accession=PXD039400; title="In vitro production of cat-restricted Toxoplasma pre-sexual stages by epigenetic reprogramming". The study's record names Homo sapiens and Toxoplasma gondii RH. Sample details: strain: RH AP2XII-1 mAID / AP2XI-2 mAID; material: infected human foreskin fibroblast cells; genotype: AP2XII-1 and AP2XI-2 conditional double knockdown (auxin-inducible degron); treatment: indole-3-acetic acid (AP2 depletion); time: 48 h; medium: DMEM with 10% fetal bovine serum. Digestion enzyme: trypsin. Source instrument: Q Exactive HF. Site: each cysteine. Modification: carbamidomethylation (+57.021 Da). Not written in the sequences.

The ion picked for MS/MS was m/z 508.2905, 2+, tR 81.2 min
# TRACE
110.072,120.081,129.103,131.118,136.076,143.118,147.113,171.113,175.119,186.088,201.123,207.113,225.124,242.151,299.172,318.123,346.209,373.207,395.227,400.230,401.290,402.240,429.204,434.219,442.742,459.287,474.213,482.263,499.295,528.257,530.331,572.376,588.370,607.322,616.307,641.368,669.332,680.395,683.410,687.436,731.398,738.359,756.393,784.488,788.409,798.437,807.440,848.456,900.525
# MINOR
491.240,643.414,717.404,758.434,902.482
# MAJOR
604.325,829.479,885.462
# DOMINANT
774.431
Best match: LQGLLGVCR 0.99
Monoisotopic mass: 1014.5644 Da | Error: +2.0 ppm | Intensity explained: 59% | Backbone bonds with an ion: 7 of 8 | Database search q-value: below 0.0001 | Precursor neutral mass: 1014.566 Da | Order not fixed by the main ion series: V7-C8
Identified fragments: 175.119 y1; 434.219 y3; 491.240 y4; 604.325 y5; 717.404 y6; 774.431 y7; 902.482 y8; 242.151 b2; 299.172 b3; 318.123 y2-17; 474.213 y4-17; 885.462 y8-17; 225.124 b2-17; 395.227 b4-17; 143.118 int(GL-28); 171.113 int(GL); 186.088 int(QG)